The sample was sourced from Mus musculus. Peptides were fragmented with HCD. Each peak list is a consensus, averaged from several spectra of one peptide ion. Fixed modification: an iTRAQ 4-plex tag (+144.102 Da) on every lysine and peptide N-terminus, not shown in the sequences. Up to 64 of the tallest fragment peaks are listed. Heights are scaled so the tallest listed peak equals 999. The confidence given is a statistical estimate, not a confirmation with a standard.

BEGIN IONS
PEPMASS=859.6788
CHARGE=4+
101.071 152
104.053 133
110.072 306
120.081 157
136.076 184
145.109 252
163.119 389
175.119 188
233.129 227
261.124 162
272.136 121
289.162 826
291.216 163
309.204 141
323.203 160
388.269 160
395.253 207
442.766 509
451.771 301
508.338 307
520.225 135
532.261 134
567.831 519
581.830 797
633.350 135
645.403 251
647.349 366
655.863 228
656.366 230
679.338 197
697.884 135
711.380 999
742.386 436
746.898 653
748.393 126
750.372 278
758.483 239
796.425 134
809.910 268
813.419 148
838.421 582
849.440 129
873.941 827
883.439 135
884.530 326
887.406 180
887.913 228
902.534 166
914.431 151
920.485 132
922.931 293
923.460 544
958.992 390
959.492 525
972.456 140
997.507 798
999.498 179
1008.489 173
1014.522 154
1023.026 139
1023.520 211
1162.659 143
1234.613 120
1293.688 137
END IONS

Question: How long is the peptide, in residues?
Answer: The peptide is 30 residues long.

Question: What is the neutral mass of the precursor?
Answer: Computed: 3434.686 Da. Method: (m/z − 1.00728) × 4.

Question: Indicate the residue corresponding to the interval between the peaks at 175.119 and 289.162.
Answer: The distance between the peaks is 114.043, which fits the residue mass of asparagine (N), 114.043.

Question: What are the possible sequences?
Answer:
- IHIHLGSPYMQAVAGPMRPAS[Phospho]PSAPLQDNR (firm)

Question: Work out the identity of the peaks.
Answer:
- 101.07: Q immonium
- 104.05: M immonium
- 110.07: H immonium
- 136.08: Y immonium
- 145.11: whole tag
- 175.12: y1
- 233.13: int(PY-CO)
- 261.12: int(PY)
- 272.14: y2-NH3
- 289.16: y2
- 323.20: b4 2+
- 395.25: b2
- 442.77: b7-H2O 2+
- 451.77: b7 2+
- 508.34: b3
- 520.23: int(PYMQ)
- 581.83: b9 2+
- 645.40: b4
- 647.35: b10 2+
- 711.38: b11 2+
- 742.39: y6
- 746.90: b12 2+
- 758.48: b5
- 796.43: b13 2+
- 809.91: y15-H3PO4 2+
- 813.42: y7
- 838.42: y16-H3PO4 2+
- 873.94: y17-H3PO4 2+
- 883.44: y8-NH3
- 884.53: b7-H2O
- 887.41: y16 2+
- 887.91: y16 2+ 13C
- 902.53: b7
- 922.93: y17 2+
- 958.99: y19-H3PO4 2+
- 959.49: y19-H3PO4 2+ 13C
- 972.46: y18 2+
- 997.51: y9
- 1023.03: y20-H3PO4 2+
- 1023.52: y20-H3PO4 2+ 13C
- 1162.66: b9
- 1234.61: y12-H3PO4
- 1293.69: b10

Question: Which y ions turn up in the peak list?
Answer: y1, y2, y6, y7, y9, y16, y17 and y18.

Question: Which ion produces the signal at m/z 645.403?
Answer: The peak at m/z 645.403 is assigned to b4, which represents the first 4 residues (IHIH), charge 1+.

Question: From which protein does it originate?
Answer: Filamin A-interacting protein 1-like (Filip1l, Q6P6L0), residues 1060 to 1089.